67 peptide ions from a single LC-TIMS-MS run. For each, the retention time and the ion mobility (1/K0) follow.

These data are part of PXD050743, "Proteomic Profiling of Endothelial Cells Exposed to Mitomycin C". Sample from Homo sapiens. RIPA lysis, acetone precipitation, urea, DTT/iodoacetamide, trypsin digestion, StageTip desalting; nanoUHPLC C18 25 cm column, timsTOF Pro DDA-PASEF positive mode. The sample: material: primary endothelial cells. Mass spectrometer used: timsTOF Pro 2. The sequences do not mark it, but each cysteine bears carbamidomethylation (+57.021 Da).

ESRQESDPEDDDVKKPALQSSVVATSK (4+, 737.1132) RT 15.5 min; 1/K0 = 0.914
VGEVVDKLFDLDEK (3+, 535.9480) RT 46.2 min; 1/K0 = 0.757
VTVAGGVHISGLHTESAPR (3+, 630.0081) RT 22.4 min; 1/K0 = 0.947
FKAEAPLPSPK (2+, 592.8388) RT 19.3 min; 1/K0 = 0.900
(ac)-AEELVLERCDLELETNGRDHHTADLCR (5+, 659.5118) RT 38.2 min; 1/K0 = 0.873
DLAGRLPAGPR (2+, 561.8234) RT 18.4 min; 1/K0 = 0.886
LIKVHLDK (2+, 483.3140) RT 13.5 min; 1/K0 = 0.818
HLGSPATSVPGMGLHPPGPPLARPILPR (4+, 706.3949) RT 43.4 min; 1/K0 = 0.980
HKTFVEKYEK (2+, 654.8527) RT 7.4 min; 1/K0 = 0.954
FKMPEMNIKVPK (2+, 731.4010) RT 34.2 min; 1/K0 = 1.004
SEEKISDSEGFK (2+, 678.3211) RT 10.7 min; 1/K0 = 0.953
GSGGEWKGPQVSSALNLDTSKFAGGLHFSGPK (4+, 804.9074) RT 47.6 min; 1/K0 = 1.026
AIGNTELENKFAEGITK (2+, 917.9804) RT 31.9 min; 1/K0 = 1.113
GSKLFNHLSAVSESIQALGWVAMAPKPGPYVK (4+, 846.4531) RT 58.4 min; 1/K0 = 1.061
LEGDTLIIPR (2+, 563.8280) RT 34.2 min; 1/K0 = 0.880
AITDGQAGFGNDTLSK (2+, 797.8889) RT 22.7 min; 1/K0 = 1.015
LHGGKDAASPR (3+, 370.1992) RT 5.2 min; 1/K0 = 0.718
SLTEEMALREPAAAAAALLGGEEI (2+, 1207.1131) RT 61.4 min; 1/K0 = 1.281
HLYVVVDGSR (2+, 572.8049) RT 17.9 min; 1/K0 = 0.895
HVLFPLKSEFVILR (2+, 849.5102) RT 50.6 min; 1/K0 = 1.103
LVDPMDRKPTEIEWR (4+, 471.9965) RT 30.5 min; 1/K0 = 0.803
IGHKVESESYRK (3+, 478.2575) RT 5.9 min; 1/K0 = 0.774
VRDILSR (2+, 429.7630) RT 11.7 min; 1/K0 = 0.769
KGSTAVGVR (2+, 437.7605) RT 6.2 min; 1/K0 = 0.784
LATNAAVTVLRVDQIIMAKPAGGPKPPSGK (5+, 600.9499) RT 48.1 min; 1/K0 = 0.930
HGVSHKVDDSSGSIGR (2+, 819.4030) RT 6.5 min; 1/K0 = 0.999
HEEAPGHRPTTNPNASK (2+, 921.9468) RT 5.8 min; 1/K0 = 1.034
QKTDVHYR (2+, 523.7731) RT 5.7 min; 1/K0 = 0.833
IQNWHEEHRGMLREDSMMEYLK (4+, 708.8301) RT 30.1 min; 1/K0 = 0.920
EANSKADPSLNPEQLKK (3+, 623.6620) RT 13.5 min; 1/K0 = 0.876
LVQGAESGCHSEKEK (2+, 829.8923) RT 5.8 min; 1/K0 = 1.086
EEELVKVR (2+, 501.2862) RT 12.8 min; 1/K0 = 0.829
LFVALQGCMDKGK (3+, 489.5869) RT 29.3 min; 1/K0 = 0.770
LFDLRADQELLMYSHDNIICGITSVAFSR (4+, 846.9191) RT 61.5 min; 1/K0 = 1.029
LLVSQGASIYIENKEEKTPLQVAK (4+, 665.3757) RT 36.1 min; 1/K0 = 0.924
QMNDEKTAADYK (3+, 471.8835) RT 7.5 min; 1/K0 = 0.802
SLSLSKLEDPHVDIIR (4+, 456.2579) RT 39.0 min; 1/K0 = 0.785
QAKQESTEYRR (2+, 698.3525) RT 5.1 min; 1/K0 = 0.934
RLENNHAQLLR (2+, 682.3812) RT 10.2 min; 1/K0 = 0.959
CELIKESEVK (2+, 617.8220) RT 13.3 min; 1/K0 = 0.925
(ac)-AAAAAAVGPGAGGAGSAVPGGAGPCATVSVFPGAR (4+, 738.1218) RT 50.5 min; 1/K0 = 1.035
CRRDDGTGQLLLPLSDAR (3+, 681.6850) RT 34.0 min; 1/K0 = 0.852
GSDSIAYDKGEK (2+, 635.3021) RT 7.8 min; 1/K0 = 0.952
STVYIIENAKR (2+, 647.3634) RT 17.9 min; 1/K0 = 0.950
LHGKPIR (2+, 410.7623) RT 5.1 min; 1/K0 = 0.792
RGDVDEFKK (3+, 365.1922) RT 7.1 min; 1/K0 = 0.675
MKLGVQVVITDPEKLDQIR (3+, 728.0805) RT 44.3 min; 1/K0 = 0.945
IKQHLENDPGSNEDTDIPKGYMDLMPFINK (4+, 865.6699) RT 49.8 min; 1/K0 = 1.000
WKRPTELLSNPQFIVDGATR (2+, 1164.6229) RT 43.3 min; 1/K0 = 1.278
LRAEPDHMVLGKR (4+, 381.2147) RT 12.3 min; 1/K0 = 0.742
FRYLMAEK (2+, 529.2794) RT 19.0 min; 1/K0 = 0.867
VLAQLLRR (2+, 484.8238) RT 21.7 min; 1/K0 = 0.828
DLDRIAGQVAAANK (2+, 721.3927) RT 22.4 min; 1/K0 = 0.994
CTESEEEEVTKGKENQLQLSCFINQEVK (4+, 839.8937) RT 38.8 min; 1/K0 = 1.008
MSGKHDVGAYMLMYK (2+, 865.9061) RT 26.4 min; 1/K0 = 1.083
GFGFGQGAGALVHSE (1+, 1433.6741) RT 37.0 min; 1/K0 = 1.546
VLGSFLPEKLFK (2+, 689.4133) RT 50.8 min; 1/K0 = 1.023
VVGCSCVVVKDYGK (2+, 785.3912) RT 16.0 min; 1/K0 = 1.042
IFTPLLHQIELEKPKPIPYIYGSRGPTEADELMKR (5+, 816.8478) RT 50.0 min; 1/K0 = 1.017
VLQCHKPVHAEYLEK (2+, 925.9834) RT 10.5 min; 1/K0 = 1.119
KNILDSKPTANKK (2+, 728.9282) RT 7.4 min; 1/K0 = 0.995
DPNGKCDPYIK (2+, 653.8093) RT 9.9 min; 1/K0 = 0.932
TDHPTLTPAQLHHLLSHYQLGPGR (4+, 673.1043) RT 38.8 min; 1/K0 = 0.919
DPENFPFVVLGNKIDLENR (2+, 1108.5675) RT 56.7 min; 1/K0 = 1.193
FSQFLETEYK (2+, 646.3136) RT 30.2 min; 1/K0 = 0.936
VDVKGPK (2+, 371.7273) RT 6.7 min; 1/K0 = 0.735
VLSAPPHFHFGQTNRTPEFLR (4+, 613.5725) RT 35.5 min; 1/K0 = 0.896